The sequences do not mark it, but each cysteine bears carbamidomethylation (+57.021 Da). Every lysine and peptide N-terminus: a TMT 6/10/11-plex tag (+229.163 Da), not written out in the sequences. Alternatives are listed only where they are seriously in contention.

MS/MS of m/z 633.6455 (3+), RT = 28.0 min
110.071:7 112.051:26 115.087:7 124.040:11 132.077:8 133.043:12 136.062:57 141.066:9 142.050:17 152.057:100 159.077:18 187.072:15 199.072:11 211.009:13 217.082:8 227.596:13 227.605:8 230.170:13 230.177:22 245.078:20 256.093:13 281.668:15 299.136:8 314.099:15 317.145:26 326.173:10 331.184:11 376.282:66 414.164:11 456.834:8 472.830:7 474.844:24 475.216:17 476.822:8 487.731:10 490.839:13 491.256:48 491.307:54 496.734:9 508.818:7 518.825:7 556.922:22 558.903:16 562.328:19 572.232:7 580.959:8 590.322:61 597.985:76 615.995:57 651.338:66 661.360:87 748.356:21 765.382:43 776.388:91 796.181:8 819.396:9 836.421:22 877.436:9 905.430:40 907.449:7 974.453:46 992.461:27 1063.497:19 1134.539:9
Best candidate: TCVADESAANCDK
Estimated confidence: 0.99
Modified residues: only the fixed ones | Formula: C70[13C]8H129N19[15N]2O29S2 | Bonds covered: 11 of 12 | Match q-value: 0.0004 | Protein: Albumin (Alb, P07724) | Organism: Mus musculus | Measured neutral mass: 1897.915 Da
Annotated peaks:
110.071 7 unknown
112.051 26 unknown
115.087 7 unknown
124.040 11 unknown
132.077 8 unknown
133.043 12 C(cam) immonium
136.062 57 unknown
141.066 9 internal-SA-H2O
142.050 17 unknown
152.057 100 unknown
159.077 18 internal-SA
187.072 15 internal-AD
199.072 11 internal-ES-H2O
211.009 13 unknown
217.082 8 internal-ES
227.596 13 unknown
227.605 8 unknown
230.170 13 cleaved tag
230.177 22 unknown
245.078 20 internal-DE
256.093 13 unknown
281.668 15 unknown
299.136 8 unknown
314.099 15 unknown
317.145 26 unknown
326.173 10 y3²⁺
331.184 11 unknown
376.282 66 y1
414.164 11 unknown
456.834 8 unknown
472.830 7 unknown
474.844 24 unknown
475.216 17 unknown
476.822 8 unknown
487.731 10 unknown
490.839 13 unknown
491.256 48 b2
491.307 54 y2
496.734 9 unknown
508.818 7 unknown
518.825 7 unknown
556.922 22 unknown
558.903 16 unknown
562.328 19 a3
572.232 7 unknown
580.959 8 unknown
590.322 61 b3
597.985 76 unknown
615.995 57 unknown
651.338 66 y3
661.360 87 b4
748.356 21 y4-NH3
765.382 43 y4
776.388 91 b5
796.181 8 unknown
819.396 9 y5-NH3
836.421 22 y5
877.436 9 a6
905.430 40 b6
907.449 7 unknown
974.453 46 b7-H2O
992.461 27 b7
1063.497 19 b8
1134.539 9 b9

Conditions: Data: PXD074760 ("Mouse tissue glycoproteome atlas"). The sample was obtained from Mus musculus. This study builds a tissue-resolved N-glycoproteome and proteome atlas of adult male and female C57BL/6N mice across 19 tissues to find sex-linked glycosylation differences. For each tissue, digests from five male and five female mice plus a pooled reference were TMT11plex-labelled, then analysed as HILIC-enriched glycopeptide and unenriched peptide fractions. Sample details: strain: C57BL/6N; material: small intestine; extract: glycopeptide enriched (ZIC-HILIC); sex: 5 male and 5 female mice plus pooled reference in one TMT set. Peptides were produced with trypsin as the protease. Instrument: Orbitrap Exploris 240; fragmentation: HCD.